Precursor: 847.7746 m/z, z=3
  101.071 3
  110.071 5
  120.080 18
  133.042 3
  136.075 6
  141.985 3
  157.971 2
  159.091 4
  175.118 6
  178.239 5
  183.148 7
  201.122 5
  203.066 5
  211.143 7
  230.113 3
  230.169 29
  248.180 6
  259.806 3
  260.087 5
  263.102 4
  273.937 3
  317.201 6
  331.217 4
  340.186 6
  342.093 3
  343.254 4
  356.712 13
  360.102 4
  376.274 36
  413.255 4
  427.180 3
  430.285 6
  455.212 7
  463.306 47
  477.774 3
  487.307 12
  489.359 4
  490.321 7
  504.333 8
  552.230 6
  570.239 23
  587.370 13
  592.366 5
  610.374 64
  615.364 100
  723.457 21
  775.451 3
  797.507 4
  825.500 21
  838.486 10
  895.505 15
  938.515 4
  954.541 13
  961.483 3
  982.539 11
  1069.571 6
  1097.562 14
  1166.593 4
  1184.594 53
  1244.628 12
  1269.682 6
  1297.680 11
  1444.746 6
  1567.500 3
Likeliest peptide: (tmt)-SLGQPLEDDIFDSGDIFSK(tmt)
Estimated probability: 99%
Precursor mass error: -1.3 ppm
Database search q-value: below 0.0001
Source protein: FAM21/CAPZIP domain-containing protein (LOC101096765, A0ABI7WTT3)
Protein positions: 1111-1129
Protein's organism: Felis catus
Observed mass: 2540.302 Da
Residues whose order the peaks leave open: P5-L6
Assigned peaks:
* 376.27 = y1
* 463.31 = y2
* 610.37 = y3
* 723.46 = y4
* 838.49 = y5
* 895.51 = y6
* 982.54 = y7
* 1097.56 = y8
* 1244.63 = y9
* 317.20 = b1
* 430.29 = b2
* 487.31 = b3
* 615.36 = b4
* 825.50 = b6
* 954.54 = b7
* 1069.57 = b8
* 1184.59 = b9
* 1297.68 = b10
* 1444.75 = b11
* 592.37 = y3-H2O
* 1166.59 = b9-H2O
* 587.37 = a4
* 797.51 = a6
* 1269.68 = a10
* 183.15 = int. PL-CO
* 203.07 = int. DS
* 211.14 = int. PL
* 260.09 = int. DSG
* 263.10 = int. FD
* 340.19 = int. PLE
* 342.09 = int. EDD-H2O
* 360.10 = int. EDD
* 455.21 = int. PLED
* 570.24 = int. PLEDD
* 101.07 = immonium Q
* 120.08 = immonium F
* 230.17 = cleaved tag

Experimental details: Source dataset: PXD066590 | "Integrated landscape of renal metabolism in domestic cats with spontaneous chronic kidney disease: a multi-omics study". Sample source (organism): Felis catus. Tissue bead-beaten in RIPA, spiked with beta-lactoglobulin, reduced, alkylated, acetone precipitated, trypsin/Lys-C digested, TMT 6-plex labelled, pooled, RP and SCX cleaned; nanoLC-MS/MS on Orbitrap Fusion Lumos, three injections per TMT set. The sample: material: kidney cortex. The protein sample was treated with trypsin for digestion. The peptides were measured on Orbitrap Fusion Lumos.